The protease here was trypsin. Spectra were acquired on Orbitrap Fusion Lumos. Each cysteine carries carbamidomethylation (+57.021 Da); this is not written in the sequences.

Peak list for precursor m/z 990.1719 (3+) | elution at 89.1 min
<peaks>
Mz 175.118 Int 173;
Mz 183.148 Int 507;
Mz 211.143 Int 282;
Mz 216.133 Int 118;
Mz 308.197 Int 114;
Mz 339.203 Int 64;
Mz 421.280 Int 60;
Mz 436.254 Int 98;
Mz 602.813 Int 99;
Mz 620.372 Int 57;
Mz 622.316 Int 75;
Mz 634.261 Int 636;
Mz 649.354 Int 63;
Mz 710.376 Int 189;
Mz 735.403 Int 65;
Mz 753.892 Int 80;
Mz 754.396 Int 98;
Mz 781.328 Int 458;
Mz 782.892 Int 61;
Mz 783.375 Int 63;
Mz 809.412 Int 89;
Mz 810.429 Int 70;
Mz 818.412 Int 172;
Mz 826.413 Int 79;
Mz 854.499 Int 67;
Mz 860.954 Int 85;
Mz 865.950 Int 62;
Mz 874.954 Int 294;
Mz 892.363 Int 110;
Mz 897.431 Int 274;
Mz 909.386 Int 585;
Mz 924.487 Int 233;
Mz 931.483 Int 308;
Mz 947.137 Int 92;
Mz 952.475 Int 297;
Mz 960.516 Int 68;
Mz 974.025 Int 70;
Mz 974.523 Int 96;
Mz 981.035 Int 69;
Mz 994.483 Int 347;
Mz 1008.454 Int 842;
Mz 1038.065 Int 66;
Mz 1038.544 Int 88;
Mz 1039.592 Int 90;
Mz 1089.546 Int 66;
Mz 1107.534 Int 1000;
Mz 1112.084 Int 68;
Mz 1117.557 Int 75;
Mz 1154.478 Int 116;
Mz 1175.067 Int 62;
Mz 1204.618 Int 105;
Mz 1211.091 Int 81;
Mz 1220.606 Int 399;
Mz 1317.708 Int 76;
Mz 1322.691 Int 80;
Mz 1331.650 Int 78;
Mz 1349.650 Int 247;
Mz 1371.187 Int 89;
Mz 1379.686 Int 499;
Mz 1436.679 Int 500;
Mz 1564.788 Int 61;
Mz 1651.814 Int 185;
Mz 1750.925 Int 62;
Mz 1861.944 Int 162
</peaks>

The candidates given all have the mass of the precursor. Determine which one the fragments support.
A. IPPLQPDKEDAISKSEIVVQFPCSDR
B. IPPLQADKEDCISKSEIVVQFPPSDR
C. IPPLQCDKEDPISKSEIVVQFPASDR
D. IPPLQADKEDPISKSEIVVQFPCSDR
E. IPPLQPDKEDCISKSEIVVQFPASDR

Candidate D.

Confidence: confident
Fragment matches:
175.118 y1
634.261 y5
781.328 y6
909.386 y7
1008.454 y8
1220.606 y10
1349.650 y11
1436.679 y12
1564.788 y13
782.892 y13++
1651.814 y14
826.413 y14++
1861.944 y16
1117.557 y19++
1175.067 y20++
1379.686 y24++
952.475 y25+++
211.143 b2
308.197 b3
421.280 b4
620.372 b6
735.403 b7
1204.618 b11
602.813 b11++
1317.708 b12
810.429 b15++
874.954 b16++
981.035 b18++
892.363 y7-NH3
1331.650 y11-H2O
974.523 b9-H2O
1089.546 b10-H2O
865.950 b16-H2O++
183.148 a2
216.133 internal SK
339.203 internal PLQ
436.254 internal PPLQ
622.316 internal PPLQAD